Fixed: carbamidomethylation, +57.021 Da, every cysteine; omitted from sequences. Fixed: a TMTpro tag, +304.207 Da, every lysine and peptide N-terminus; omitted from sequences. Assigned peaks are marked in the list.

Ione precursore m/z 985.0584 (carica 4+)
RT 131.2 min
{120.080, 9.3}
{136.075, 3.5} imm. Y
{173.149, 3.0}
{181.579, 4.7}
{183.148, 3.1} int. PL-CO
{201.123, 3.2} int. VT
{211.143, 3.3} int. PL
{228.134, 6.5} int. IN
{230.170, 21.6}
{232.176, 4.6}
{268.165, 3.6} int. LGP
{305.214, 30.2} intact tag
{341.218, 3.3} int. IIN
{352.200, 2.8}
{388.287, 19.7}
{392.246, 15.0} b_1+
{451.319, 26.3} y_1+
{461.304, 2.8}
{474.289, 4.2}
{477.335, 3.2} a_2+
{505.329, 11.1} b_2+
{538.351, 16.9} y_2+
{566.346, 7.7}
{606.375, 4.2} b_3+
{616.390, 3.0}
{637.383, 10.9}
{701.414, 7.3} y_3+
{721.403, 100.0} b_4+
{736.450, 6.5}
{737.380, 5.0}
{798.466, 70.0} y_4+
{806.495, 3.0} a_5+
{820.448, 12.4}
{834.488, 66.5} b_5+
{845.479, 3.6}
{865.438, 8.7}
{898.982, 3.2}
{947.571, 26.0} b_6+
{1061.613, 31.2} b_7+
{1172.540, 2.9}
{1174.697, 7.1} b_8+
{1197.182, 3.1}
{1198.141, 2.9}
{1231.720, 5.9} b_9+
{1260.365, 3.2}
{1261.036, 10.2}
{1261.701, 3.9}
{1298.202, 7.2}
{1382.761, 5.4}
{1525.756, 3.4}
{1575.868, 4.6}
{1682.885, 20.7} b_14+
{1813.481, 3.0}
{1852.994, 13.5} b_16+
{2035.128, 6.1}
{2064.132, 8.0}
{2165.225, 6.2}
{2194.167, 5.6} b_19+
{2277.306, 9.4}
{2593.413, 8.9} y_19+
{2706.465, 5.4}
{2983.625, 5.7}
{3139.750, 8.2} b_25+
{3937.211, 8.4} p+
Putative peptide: SITDIINIGIGGSDLGPLMVTEALKPYSK with a sodium ion in place of a proton (+21.982 Da); the site is not settled (prob. 90%)

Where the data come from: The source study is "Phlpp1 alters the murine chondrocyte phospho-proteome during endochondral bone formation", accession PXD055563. Species sampled: Mus musculus. Sample conditions: material: chondrocytes; extract: total protein (unenriched); fraction: 09. Cleavage enzyme: trypsin. Acquired on Orbitrap Fusion Lumos.